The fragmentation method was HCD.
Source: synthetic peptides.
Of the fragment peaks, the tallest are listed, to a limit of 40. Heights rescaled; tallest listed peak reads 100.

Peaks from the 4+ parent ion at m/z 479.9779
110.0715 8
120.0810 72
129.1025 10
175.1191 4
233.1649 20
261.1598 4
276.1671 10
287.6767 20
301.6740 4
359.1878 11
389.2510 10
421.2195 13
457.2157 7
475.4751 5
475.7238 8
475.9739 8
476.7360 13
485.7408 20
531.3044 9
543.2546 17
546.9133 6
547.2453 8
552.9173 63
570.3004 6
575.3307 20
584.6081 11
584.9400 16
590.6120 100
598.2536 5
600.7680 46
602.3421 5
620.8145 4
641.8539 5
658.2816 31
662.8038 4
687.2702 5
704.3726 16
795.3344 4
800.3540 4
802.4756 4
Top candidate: FLRNADDDEHEWITR (very strong, 99%)
PTMs: none
Chemical formula: C83H121N25O28
Precursor mass error: +0.6 ppm
Share of listed intensity explained: 82%
Stretches of unproven order: R3-N4
Peak assignments:
110.0715 8 immonium H
120.0810 72 immonium F
129.1025 10 unassigned
175.1191 4 y1
233.1649 20 a2
261.1598 4 b2
276.1671 10 y2
287.6767 20 unassigned
301.6740 4 b5++
359.1878 11 b6++
389.2510 10 y3
421.2195 13 y6++
457.2157 7 int RNAD
475.4751 5 precursor-H2O++++
475.7238 8 precursor-NH3++++
475.9739 8 precursor-NH3++++ 13C
476.7360 13 y7-H2O++
485.7408 20 y7++
531.3044 9 b4
543.2546 17 y8++
546.9133 6 unassigned
547.2453 8 unassigned
552.9173 63 y13+++
570.3004 6 unassigned
575.3307 20 y4
584.6081 11 unassigned
584.9400 16 unassigned
590.6120 100 y14+++
598.2536 5 unassigned
600.7680 46 y9++
602.3421 5 b5
620.8145 4 unassigned
641.8539 5 unassigned
658.2816 31 y10++
662.8038 4 unassigned
687.2702 5 unassigned
704.3726 16 y5
795.3344 4 unassigned
800.3540 4 unassigned
802.4756 4 unassigned